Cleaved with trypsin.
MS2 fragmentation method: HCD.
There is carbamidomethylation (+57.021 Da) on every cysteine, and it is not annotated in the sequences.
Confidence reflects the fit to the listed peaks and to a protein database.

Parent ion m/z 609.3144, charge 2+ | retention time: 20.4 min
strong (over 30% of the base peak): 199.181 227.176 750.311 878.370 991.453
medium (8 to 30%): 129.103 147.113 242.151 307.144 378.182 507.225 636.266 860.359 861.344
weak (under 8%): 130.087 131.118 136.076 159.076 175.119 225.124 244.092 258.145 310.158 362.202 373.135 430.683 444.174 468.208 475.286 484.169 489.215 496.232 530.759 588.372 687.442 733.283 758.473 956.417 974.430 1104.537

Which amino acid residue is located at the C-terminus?
Lysine, symbol K.

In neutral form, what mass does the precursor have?
1216.614 Da, the result of (m/z minus 1.00728) times 2.

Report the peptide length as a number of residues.
Length: 10 residues.

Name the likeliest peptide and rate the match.
LIIQNEEACK - very high, 99%

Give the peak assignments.
y1+ +K (147.113); y2+ +C (307.144); y3+ +A (378.182); y4+ +E (507.225); y5+ +E (636.266); y6+ +N (750.311); y7+ +Q (878.370); y8+ +I (991.453); y8++ (496.232); y9+ +I (1104.537); b2+ +LI (227.176); y1-H2O+ (129.103); y1-NH3+ (130.087); y4-H2O+ (489.215); y6-NH3+ (733.283); y7-H2O+ (860.359); y7-NH3+ (861.344); y7-H2O++ (430.683); y8-NH3+ (974.430); a2+ (199.181); int IQ (242.151); int NE (244.092); int NEE (373.135); int NEEA (444.174)

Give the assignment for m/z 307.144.
m/z: 307.144 | Ion: y2+ | Description: the last 2 residues (CK), charge 1+

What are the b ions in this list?
b2.